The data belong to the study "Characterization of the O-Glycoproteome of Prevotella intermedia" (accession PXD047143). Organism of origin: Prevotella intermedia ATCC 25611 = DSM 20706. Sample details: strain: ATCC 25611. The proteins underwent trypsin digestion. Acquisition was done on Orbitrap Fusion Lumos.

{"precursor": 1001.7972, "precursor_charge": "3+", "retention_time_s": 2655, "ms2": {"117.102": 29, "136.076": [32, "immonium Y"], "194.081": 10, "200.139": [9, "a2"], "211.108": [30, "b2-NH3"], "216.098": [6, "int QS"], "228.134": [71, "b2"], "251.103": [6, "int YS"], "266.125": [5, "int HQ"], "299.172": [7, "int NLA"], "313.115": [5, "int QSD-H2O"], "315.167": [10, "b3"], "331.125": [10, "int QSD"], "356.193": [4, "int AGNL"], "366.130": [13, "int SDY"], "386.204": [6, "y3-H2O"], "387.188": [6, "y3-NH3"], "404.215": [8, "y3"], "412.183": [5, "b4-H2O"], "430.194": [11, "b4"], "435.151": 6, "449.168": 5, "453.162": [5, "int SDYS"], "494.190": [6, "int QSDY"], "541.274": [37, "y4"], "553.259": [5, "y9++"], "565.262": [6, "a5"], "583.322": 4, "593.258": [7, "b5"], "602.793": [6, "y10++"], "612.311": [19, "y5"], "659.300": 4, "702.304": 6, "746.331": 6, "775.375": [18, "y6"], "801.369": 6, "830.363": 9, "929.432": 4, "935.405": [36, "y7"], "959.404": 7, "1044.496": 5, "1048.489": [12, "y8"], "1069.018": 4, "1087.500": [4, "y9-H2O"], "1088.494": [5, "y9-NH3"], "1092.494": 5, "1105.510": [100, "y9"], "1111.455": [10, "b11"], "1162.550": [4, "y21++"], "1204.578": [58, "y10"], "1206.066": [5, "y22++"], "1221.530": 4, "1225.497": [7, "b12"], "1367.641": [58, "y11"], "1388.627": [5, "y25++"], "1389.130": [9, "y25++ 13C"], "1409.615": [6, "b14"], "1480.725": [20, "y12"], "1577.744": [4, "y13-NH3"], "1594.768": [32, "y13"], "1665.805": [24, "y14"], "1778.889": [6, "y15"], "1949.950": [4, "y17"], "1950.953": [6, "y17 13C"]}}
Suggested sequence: VQSDYSSTDAGNLANLYVGLC[Carbamidomethyl]YAHQEK
Conf.: near certain, 99%
Modified residues: carbamidomethylation on C21
Chemical formula: C129H195N35O46S
Calculated monoisotopic mass: 3002.3716 Da
Share of listed intensity explained: 87%
Cleavages seen: 20 of 26
Precursor neutral mass: 3002.370 Da
Order taken from the database: V1-Q2, S7-A10, Q25-K27